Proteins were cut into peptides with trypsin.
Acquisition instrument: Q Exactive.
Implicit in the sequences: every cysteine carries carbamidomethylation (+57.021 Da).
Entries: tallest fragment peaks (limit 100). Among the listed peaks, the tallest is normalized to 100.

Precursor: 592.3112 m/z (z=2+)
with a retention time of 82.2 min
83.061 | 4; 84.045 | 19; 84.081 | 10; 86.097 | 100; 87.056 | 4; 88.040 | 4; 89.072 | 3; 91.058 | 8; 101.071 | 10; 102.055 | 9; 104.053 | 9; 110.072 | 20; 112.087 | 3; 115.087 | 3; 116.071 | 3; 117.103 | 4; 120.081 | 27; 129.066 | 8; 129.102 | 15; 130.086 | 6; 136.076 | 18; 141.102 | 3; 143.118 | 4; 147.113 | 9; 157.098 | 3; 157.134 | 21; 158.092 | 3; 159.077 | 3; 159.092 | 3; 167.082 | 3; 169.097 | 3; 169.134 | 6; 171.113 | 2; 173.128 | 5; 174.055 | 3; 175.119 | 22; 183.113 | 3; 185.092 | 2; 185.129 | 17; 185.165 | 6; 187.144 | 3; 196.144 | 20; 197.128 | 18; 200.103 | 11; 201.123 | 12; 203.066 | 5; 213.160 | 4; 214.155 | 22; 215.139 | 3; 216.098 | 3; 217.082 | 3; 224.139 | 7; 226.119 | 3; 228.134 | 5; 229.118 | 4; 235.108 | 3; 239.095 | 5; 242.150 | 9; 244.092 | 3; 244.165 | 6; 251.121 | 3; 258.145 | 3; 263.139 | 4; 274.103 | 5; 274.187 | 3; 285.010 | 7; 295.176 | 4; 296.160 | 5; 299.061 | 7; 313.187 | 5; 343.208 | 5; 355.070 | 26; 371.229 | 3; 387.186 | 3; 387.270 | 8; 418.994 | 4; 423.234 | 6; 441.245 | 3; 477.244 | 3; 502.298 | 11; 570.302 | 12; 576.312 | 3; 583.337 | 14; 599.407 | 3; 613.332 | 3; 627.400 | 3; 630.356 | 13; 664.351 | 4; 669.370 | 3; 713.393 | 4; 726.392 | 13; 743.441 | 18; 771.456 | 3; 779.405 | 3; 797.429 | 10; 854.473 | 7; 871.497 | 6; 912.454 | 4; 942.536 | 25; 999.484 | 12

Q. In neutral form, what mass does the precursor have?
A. Taking the proton mass 1.00728 off the m/z and then multiplying by 2 gives 1182.608 Da.

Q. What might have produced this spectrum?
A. LASDAGVFFTR (confident, 99%)

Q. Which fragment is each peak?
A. 86.10 L/I immonium; 88.04 D immonium; 112.09 R-NH3 immonium; 120.08 F immonium; 157.13 a2; 158.09 y1-NH3; 175.12 y1; 185.13 b2; 228.13 internal AGV; 244.09 internal DAG; 244.17 a3; 274.10 internal ASD; 387.19 b4; 423.23 y3; 570.30 y4; 669.37 y5; 726.39 y6; 797.43 y7; 912.45 y8; 999.48 y9
Probably co-isolated: QIAQLQDLVR/2 at m/z 592.34, with 242.15 b2; 274.19 y2; 313.19 b3; 387.27 y3; 441.25 b4; 502.30 y4; 630.36 y5; 743.44 y6; 871.50 y7; 942.54 y8